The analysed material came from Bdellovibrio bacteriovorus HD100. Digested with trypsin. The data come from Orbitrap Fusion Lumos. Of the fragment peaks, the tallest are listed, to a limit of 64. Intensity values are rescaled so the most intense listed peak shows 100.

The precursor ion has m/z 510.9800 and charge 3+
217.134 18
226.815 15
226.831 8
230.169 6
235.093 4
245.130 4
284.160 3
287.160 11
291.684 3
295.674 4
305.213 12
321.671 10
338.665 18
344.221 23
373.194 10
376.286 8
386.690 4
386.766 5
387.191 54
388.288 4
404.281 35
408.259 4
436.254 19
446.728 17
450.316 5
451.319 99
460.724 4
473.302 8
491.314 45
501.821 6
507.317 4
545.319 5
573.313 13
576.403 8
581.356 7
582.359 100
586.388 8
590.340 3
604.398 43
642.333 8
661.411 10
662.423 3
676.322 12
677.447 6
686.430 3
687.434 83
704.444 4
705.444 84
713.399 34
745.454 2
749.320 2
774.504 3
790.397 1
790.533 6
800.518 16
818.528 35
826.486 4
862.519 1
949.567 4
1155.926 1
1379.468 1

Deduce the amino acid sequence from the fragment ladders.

The precursor appears at m/z 510.9800 with charge 3+; its neutral mass is 1529.918 Da.

We read the y series from the C-terminus, starting from water plus a proton (19.018):
y1 451.319: +432.301 = K(+304.21)
y2 582.359: +131.040 = M
y3 713.399: +131.040 = M
y4 826.486: +113.087 = L/I
Mass difference, last y ion to MH+: 704.44 = an open gap

The b-ion series, read from the N-terminus, with a start of 1.007 (one proton):
b1 404.281: +403.274 = V with the terminal +304.21
b2 491.314: +87.033 = S
b3 604.398: +113.084 = L/I
b4 705.444: +101.046 = T
b5 818.528: +113.084 = L/I
b6 949.567: +131.039 = M
Mass difference, last b ion to MH+ minus H2O: 563.35 = tentatively K(+304.21) + M, order unknown

Record: peptide (+304.21)-VSLTLMMK(+304.21), matched; mass 1529.917 Da, calculated. These steps cannot tell L from I.

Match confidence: 0.99
Identified fragments:
582.359	y2
451.319	y1
705.444	b4
687.434	b4-18
491.314	b2
604.398	b3
404.281	b1
818.528	b5
713.399	y3
800.518	b5-18
305.213	whole tag
473.302	b2-18
586.388	b3-18
376.286	a1
576.403	a3
677.447	a4
790.533	a5
949.567	b6
245.130	internal LM
826.486	y4
291.684	y2^2